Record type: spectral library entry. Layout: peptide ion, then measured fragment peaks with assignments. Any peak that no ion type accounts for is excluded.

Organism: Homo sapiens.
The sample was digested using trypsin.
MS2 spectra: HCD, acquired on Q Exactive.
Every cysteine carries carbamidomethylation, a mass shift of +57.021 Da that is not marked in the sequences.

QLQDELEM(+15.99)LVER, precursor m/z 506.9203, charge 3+
101.071 16 a1
102.055 42 Imm-E
175.119 87 y1
214.155 13 a2
224.139 12 b2-H2O
225.123 14 b2-NH3
242.149 15 b2
245.076 16 internal-DE
304.161 67 y2
373.135 17 internal-QDE
403.230 86 y3
467.224 15 b4-H2O
468.209 14 b4-NH3
516.317 100 y4
596.271 14 b5-H2O
599.351 63 y5-CH4SO
614.278 37 b5
663.345 14 y5
728.393 17 y6-CH4SO
Probability: 0.99

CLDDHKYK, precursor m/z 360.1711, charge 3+
110.072 63 Imm-H
129.103 100 y1-H2O
130.087 34 y1-NH3
133.043 33 a1
136.076 22 Imm-Y
147.113 33 y1
201.124 7 internal-LD-CO
229.120 4 internal-LD
246.127 65 a2
253.093 12 internal-DH
266.161 19 internal-HK
279.659 4 y4-NH3++
288.168 35 y4++
292.167 5 y2-H2O
310.176 29 y2
336.676 12 y5-H2O++
345.681 17 y5++
354.497 12 precursor-NH3+++
368.120 13 internal-DDH
381.189 4 internal-DHK
394.189 27 y6-H2O++
403.196 26 y6++
420.259 5 y3-H2O
438.272 16 y3
450.732 4 y7-H2O++
459.740 12 y7++
496.216 18 internal-DDHK
544.253 5 internal-DHKY
575.329 9 y4
787.368 4 y6-H2O
Probability: 0.99

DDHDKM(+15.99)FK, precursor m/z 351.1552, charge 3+
110.072 61 Imm-H
120.081 46 Imm-F
129.103 100 y1-H2O
130.087 46 y1-NH3
147.113 45 y1
203.066 9 a2
231.061 5 b2
276.169 5 y2-H2O
294.180 28 y2
312.813 5 y7+++
329.824 19 precursor-CH4SO+++
368.119 18 b3
377.217 19 y3-CH4SO
379.204 23 y6-CH4SO++
381.190 3 internal-HDK
411.204 15 y6++
436.717 12 y7-CH4SO++
441.216 12 y3
465.139 11 b4-H2O
468.717 4 y7++
483.149 14 b4
505.314 3 y4-CH4SO
593.232 3 b5-H2O
611.240 10 b5
620.339 11 y5-CH4SO
684.340 5 y5
Probability: 0.99